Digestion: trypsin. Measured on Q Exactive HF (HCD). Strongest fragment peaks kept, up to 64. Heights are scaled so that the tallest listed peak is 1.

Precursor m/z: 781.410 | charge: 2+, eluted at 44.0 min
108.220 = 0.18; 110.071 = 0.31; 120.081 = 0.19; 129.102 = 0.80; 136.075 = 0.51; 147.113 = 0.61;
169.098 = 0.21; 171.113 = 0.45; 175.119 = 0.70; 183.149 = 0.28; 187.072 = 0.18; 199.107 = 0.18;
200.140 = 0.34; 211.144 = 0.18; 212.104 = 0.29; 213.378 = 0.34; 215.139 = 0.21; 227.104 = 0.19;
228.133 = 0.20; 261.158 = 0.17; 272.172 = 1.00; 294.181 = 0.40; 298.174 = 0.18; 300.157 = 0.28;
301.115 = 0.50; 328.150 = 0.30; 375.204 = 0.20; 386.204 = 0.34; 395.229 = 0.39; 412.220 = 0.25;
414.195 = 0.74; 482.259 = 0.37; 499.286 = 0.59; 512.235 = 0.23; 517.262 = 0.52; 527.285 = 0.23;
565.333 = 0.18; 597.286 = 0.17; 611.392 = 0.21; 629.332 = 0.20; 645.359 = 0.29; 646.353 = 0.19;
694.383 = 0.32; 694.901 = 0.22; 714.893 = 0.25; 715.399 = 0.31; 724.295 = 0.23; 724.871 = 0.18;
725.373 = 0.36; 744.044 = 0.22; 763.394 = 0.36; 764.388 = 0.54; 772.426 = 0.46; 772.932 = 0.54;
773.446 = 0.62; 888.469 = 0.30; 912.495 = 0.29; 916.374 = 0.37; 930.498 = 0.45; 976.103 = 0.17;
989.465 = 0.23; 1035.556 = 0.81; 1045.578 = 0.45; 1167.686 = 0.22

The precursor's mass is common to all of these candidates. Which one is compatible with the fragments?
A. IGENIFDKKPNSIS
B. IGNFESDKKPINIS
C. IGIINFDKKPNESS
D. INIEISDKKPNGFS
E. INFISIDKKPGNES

IGENIFDKKPNSIS, choice A.

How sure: 0.90
Interpreted peaks: 120.081 F immonium; 171.113 b2; 300.157 b3; 301.115 int(GEN); 375.204 int(NIF); 386.204 a4; 412.220 int(PNSI); 414.195 b4; 499.286 a5; 517.262 y5; 527.285 b5; 645.359 y6; 724.871 y13++; 773.446 y7; 888.469 y8; 1035.556 y9; 1045.578 b9